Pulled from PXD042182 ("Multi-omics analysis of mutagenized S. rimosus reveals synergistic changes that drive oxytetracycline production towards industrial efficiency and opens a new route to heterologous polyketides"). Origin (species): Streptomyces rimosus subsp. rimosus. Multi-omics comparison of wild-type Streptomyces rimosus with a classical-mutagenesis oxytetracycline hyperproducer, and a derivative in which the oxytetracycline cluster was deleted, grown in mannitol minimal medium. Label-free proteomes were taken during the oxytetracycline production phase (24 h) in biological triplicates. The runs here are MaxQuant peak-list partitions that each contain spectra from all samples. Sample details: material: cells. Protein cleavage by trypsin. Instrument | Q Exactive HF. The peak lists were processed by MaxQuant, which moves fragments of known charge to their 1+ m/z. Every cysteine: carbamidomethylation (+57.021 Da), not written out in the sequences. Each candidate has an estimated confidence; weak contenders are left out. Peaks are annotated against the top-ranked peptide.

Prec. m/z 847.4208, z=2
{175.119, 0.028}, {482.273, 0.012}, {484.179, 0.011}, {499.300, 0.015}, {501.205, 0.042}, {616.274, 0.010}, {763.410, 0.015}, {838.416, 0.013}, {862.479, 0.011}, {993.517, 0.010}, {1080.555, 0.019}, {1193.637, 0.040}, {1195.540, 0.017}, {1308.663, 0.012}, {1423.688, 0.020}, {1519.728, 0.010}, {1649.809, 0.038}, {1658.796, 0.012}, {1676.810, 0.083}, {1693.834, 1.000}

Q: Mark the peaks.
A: y1 +R 175.119, y5 499.300, y7 +YT 763.410, y8 +V 862.479, y9 +M 993.517, y10 +S 1080.555, y11 +L 1193.637, y12 +D 1308.663, y13 +D 1423.688, b4 501.205, b10 1195.540, b14 1519.728, y5-17 482.273, b4-17 484.179, prec-18(2+) 838.416, prec 1693.834

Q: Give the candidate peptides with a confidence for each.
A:
1) NRDDLSMVYTPGVAR (very strong, 99%)